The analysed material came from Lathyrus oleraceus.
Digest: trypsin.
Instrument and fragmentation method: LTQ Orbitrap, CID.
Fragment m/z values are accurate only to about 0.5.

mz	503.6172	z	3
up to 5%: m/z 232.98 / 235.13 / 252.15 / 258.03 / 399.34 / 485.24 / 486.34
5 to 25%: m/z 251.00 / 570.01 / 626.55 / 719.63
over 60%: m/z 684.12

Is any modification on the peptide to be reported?
Negative.

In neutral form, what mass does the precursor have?
The expression (m/z − 1.00728) × 3 evaluates to 1507.830 Da.

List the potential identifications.
AADLLVEFFEKVK [0.99]

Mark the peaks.
b3 (258.03), y4-H2O (485.24), y4-NH3 (486.34), y9 2+ (570.01), y10 2+ (626.55), y11 2+ (684.12), y12 2+ (719.63)

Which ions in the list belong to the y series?
y9, y10, y11 and y12.

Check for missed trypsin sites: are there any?
missed=1; after K11.

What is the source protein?
Sucrose synthase (Sus1, Q9T0M9, Pisum sativum), residues 718 to 730; the same sequence is also encoded elsewhere (other genes: 2).

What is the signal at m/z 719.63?
Assignment for m/z 719.63: y12 2+, i.e. the last 12 residues (ADLLVEFFEKVK), charge 2+.